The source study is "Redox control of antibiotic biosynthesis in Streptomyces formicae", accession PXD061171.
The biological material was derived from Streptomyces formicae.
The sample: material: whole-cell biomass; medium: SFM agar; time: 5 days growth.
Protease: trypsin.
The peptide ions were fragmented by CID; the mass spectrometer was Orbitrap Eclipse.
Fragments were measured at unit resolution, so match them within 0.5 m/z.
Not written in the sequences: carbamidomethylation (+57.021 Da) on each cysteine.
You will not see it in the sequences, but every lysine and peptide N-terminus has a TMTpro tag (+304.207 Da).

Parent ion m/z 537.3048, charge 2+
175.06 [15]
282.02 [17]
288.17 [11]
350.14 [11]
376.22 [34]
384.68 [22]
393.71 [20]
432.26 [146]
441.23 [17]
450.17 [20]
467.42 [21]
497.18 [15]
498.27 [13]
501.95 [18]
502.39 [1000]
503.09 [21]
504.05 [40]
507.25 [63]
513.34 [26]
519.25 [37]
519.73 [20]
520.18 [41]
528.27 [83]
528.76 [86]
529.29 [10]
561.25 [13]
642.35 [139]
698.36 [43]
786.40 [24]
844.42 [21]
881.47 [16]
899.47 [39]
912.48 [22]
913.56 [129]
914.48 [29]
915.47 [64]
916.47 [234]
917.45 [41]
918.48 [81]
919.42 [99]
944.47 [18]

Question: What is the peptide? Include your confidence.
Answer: AHEGSLR 0.99

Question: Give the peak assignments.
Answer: 288.17 is y2 +LR, 432.26 is y4 +GS, 698.36 is y6 +HE, 376.22 is b1 +A, 513.34 is b2 +H, 642.35 is b3 +E, 786.40 is b5 +GS, 899.47 is b6 +L, 881.47 is b6-18, 528.27 is precursor-18^2

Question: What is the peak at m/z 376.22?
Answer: The m/z 376.22 peak is b1, meaning the first residue (A), charge 1+.